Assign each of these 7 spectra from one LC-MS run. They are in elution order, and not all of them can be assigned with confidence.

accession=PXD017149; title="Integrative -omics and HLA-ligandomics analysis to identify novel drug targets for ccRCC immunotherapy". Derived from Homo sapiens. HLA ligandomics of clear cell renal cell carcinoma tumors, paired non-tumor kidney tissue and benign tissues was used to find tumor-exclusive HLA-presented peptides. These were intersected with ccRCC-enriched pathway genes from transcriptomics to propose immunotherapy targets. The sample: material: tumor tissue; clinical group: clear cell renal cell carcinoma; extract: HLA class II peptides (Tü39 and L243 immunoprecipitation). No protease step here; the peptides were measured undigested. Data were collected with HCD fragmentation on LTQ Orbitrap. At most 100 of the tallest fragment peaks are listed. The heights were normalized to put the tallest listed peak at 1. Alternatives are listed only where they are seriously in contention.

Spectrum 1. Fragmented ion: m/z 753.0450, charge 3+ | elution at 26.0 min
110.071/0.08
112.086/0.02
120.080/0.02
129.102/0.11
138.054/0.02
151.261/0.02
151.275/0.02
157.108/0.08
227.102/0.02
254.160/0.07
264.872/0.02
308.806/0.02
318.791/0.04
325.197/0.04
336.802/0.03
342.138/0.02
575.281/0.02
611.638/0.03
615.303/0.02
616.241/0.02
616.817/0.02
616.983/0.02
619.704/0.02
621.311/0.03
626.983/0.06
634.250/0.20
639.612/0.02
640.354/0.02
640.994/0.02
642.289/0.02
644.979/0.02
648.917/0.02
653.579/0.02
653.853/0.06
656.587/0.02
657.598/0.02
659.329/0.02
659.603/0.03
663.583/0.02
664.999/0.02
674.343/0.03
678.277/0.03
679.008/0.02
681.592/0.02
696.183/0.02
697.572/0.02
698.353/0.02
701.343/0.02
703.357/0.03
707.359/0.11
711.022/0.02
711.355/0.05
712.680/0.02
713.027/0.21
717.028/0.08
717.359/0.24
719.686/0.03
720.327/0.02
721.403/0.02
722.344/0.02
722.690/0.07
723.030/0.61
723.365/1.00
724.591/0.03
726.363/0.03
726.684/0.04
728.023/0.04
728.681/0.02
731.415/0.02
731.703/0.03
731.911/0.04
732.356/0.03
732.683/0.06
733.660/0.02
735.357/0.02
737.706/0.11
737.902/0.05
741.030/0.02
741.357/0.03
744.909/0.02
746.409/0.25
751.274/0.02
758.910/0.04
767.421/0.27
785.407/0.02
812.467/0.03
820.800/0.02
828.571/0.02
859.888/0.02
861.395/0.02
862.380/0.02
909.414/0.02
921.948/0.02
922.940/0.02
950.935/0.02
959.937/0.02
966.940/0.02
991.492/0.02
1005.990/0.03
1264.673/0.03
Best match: not identified
Observed mass: 2256.113 Da

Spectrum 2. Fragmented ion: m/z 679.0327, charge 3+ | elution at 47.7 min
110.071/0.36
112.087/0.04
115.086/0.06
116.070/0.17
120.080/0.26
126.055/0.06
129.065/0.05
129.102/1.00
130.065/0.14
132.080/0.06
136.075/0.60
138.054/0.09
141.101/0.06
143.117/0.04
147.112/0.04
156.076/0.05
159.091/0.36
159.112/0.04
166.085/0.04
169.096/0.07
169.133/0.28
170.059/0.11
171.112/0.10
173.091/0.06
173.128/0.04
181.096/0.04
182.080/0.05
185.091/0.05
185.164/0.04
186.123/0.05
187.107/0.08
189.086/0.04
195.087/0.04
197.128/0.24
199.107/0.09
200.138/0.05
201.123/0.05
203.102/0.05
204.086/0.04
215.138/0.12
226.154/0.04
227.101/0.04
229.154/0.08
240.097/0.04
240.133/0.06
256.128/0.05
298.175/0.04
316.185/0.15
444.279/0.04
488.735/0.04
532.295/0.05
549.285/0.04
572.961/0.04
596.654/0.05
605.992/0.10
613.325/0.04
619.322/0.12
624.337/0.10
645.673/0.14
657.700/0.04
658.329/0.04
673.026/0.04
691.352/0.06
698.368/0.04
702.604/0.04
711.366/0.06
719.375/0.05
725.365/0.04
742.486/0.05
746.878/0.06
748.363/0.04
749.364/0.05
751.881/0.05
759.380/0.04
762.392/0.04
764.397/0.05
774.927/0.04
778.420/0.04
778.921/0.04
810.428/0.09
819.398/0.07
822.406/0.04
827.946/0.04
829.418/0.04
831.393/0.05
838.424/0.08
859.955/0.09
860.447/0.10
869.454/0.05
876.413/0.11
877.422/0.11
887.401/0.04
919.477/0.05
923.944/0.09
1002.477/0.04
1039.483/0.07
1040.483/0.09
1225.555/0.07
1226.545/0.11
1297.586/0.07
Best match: no reliable match
Observed mass: 2034.076 Da

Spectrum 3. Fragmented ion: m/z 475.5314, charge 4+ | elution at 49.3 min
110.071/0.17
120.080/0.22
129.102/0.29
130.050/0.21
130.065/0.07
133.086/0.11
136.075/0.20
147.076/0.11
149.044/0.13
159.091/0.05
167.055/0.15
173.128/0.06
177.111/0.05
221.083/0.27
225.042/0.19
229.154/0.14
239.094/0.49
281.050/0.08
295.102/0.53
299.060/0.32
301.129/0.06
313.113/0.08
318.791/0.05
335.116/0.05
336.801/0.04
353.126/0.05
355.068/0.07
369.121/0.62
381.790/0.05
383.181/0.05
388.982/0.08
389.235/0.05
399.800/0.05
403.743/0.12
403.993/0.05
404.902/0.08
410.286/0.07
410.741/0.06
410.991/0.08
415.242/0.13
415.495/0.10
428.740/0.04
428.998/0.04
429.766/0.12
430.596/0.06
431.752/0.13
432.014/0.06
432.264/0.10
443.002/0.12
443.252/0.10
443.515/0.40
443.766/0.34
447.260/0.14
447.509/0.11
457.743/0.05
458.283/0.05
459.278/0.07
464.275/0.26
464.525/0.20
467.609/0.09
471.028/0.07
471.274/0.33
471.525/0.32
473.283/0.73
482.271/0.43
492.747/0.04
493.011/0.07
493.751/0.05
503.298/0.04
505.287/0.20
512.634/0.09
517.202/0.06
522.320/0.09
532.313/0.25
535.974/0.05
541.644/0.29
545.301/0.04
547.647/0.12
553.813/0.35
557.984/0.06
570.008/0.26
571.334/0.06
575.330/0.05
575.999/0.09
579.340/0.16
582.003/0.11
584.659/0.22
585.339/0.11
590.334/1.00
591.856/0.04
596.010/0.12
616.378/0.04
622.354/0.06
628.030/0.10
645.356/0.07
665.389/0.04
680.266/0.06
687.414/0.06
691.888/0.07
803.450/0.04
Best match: IPRDAFRSLRALRSLQ
Est. probability: 90%
Mods: none
Observed mass: 1898.096 Da
Assignments:
| m/z | ion |
|---|---|
| 120.080 | F immonium |
| 130.050 | y1-NH3 |
| 147.076 | y1 |
| 404.902 | b10^3 |
| 428.740 | b7^2 |
| 447.260 | y15^4 |
| 447.509 | y15^4 13C |
| 471.028 | precursor-H2O^4 |
| 471.274 | precursor-NH3^4 |
| 471.525 | precursor-NH3^4 13C |
| 473.283 | y12^3 |
| 482.271 | b4 |
| 503.298 | y4 |
| 522.320 | y9^2 |
| 591.856 | y10-NH3^2 |
| 596.010 | y15^3 |
| 616.378 | y5 |
| 665.389 | y11-NH3^2 |
| 687.414 | y6 |

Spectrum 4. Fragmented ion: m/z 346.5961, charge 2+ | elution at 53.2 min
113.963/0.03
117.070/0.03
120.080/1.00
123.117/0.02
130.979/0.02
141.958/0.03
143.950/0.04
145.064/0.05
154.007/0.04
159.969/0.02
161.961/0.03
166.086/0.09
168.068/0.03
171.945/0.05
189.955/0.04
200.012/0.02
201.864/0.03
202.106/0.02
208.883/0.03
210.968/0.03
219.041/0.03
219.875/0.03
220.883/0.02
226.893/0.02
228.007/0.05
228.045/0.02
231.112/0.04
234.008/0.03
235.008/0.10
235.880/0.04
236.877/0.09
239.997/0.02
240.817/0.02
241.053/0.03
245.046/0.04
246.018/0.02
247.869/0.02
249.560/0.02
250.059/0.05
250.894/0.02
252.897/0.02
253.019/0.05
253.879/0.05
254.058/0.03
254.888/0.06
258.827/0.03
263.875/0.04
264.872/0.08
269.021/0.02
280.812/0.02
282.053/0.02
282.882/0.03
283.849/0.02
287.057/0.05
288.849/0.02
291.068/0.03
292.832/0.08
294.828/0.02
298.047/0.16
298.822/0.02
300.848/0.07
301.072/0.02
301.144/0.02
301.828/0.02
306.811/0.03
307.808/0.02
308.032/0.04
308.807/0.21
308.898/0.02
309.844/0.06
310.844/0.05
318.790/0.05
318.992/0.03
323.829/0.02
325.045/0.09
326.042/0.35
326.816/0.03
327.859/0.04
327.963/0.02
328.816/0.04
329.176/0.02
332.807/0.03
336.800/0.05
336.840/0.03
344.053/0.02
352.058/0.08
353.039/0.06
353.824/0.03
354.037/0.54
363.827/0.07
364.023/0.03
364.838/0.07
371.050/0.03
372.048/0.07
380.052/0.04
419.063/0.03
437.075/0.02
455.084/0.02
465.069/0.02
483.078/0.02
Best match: no confident match
Observed mass: 691.178 Da

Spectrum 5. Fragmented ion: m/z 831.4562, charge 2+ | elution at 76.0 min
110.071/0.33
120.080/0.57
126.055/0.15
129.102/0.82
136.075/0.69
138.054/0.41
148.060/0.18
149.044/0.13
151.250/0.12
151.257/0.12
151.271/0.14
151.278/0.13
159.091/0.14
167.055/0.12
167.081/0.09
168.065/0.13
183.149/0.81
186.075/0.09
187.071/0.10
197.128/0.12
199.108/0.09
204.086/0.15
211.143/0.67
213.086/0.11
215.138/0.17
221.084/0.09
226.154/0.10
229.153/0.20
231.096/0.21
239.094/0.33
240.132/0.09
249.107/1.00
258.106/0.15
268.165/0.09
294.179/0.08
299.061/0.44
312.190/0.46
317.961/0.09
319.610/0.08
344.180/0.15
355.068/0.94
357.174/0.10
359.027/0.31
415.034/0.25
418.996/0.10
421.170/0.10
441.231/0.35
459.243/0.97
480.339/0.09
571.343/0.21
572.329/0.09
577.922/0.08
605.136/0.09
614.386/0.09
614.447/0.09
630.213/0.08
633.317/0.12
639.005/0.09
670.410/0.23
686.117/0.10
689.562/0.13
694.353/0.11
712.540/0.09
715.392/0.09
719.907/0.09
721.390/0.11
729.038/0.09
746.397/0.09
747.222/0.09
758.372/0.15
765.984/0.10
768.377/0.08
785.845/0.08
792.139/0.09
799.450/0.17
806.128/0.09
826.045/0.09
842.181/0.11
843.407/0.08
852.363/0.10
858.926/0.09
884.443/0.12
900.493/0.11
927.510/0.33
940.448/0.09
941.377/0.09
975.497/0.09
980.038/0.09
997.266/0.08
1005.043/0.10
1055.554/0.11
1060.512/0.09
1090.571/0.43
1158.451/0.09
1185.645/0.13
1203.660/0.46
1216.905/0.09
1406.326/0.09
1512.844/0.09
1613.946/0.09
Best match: KSELLVEQYLPLTE
Est. probability: 99%
Mods: none
Observed mass: 1660.898 Da
Assignments:
| m/z | ion |
|---|---|
| 136.075 | Y immonium |
| 148.060 | y1 |
| 199.108 | b2-NH3 |
| 231.096 | y2-H2O |
| 249.107 | y2 |
| 294.179 | internal-PLT-H2O |
| 312.190 | internal-PLT |
| 344.180 | y3-H2O |
| 357.174 | internal-VEQ |
| 421.170 | internal-EQY |
| 441.231 | b4-NH3 |
| 459.243 | y4 |
| 571.343 | b5 |
| 572.329 | y5 |
| 670.410 | b6 |
| 799.450 | b7 |
| 927.510 | b8 |
| 1090.571 | b9 |
| 1185.645 | b10-H2O |
| 1203.660 | b10 |

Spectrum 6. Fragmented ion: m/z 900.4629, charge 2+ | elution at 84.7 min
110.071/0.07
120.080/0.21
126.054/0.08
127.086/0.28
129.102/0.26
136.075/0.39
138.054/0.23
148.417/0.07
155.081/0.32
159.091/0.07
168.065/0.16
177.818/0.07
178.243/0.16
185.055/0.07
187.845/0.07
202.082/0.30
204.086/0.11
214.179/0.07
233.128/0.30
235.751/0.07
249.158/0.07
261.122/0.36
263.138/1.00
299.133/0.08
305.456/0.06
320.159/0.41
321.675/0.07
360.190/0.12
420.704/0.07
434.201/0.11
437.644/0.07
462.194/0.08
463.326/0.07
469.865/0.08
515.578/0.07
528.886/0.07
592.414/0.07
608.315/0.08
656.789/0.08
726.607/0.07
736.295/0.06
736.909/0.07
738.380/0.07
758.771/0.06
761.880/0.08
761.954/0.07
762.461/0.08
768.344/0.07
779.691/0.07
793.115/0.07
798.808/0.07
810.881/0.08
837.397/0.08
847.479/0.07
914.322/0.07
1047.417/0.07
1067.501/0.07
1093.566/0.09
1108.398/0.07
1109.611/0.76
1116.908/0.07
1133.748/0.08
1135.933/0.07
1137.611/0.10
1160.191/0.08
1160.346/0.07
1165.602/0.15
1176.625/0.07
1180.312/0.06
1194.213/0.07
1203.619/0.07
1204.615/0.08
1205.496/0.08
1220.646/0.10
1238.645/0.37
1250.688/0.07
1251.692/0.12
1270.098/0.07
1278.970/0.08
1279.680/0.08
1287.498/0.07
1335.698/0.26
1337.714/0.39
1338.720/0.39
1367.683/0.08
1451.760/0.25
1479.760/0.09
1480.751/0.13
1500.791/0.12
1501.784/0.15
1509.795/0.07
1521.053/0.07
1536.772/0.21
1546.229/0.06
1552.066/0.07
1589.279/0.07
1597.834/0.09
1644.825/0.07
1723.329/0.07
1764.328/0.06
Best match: unassigned
Observed mass: 1798.911 Da
Seems to contain ions of: SNPYVEPRFLYLGPF [z=2] - b2 202.082, y2 263.138, b3 299.133, y3 320.159, y9 1109.611, b10 1203.619, b12 1479.760, y12 1500.791, y13 1597.834

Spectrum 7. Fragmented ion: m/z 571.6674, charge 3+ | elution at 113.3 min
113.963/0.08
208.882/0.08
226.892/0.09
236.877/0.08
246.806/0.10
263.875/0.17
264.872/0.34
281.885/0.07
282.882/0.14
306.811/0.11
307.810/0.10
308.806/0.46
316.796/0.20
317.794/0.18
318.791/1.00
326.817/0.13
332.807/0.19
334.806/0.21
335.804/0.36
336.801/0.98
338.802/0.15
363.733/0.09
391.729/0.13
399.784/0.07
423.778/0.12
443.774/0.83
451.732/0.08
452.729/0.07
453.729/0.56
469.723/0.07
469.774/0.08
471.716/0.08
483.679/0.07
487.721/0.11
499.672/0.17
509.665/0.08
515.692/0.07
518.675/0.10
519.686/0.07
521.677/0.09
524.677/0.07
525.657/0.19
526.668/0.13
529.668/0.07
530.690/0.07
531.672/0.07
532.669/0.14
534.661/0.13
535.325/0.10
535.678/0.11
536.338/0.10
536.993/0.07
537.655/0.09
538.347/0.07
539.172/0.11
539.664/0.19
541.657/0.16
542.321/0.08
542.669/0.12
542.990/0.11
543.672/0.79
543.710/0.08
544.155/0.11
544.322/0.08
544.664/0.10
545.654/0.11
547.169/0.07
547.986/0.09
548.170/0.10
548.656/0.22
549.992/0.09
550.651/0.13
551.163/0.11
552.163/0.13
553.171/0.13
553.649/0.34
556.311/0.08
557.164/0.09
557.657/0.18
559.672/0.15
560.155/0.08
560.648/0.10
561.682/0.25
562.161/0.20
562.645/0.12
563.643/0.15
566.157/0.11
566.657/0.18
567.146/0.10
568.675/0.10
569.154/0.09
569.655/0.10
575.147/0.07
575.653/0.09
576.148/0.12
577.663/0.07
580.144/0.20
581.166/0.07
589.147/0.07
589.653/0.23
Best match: no confident match
Observed mass: 1711.980 Da